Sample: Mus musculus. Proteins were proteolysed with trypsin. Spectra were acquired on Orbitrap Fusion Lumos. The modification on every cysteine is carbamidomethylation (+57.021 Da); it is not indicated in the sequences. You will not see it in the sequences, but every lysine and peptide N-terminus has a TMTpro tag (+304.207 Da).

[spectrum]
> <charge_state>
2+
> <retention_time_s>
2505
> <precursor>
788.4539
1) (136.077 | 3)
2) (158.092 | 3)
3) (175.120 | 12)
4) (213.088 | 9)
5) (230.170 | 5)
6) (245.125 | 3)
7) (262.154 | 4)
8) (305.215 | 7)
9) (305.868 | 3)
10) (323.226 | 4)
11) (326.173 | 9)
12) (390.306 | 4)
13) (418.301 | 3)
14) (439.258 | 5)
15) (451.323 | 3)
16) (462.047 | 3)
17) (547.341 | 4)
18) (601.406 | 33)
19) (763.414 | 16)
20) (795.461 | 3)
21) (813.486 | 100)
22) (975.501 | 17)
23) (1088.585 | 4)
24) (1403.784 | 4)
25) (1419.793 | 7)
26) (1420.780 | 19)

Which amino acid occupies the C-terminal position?
R = arginine.

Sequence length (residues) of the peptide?
A total of 11 residues.

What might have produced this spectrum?
LETDPDIIISR
Estimated confidence: 99%

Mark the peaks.
175.120 y1, 262.154 y2, 601.406 y5, 813.486 y7, 418.301 b1, 547.341 b2, 763.414 b4, 975.501 b6, 1088.585 b7, 158.092 y1-NH3, 245.125 y2-NH3, 390.306 a1, 213.088 int(DP), 326.173 int(PDI), 439.258 int(PDII), 305.215 whole tag

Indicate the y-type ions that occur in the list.
y1, y2, y5 and y7.

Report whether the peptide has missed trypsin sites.
No missed cleavages.

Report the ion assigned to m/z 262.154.
The peak at m/z 262.154 is assigned to y2, which represents the last 2 residues (SR), charge 1+.

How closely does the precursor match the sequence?
Theory gives m/z 788.4493; the error is then +5.8 ppm.